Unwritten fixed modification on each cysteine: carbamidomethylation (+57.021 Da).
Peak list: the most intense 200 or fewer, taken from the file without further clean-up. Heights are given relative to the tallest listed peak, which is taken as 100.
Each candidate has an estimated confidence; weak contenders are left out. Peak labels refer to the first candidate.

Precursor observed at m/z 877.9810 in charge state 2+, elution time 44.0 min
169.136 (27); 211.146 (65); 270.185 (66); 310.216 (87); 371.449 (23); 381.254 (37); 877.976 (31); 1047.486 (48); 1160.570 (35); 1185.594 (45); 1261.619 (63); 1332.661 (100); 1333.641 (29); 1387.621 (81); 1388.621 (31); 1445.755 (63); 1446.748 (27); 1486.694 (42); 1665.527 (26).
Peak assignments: y12 at 1332.661, b3 at 310.216, b2 at 211.146, y11 at 1261.619, y13 at 1445.755, y9 at 1047.486, int(PVIA) at 381.254, y10 at 1160.570, parent²⁺ at 877.976, y13 isotope at 1446.748
Proposed peptide: LPVIATLEDLDEDALK
Match confidence: highly likely, 90%
Other candidates: none found
Formula: C78H131N17O28
Error: +7.1 ppm
Protein match: ATP-dependent Clp protease ATP-binding subunit ClpX (clpX, A0A3G8M7D3)
Position in protein: 305-320
Taxon: Methylocystis rosea
Neutral mass: 1753.947 Da

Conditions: The study covers Methylocystis rosea SV97 and Methylocapsa palsarum. Sample details: strain: MG08; material: cells from filter culture. Enzyme: trypsin. Spectra were acquired by HCD fragmentation; the instrument was Orbitrap Exploris 480.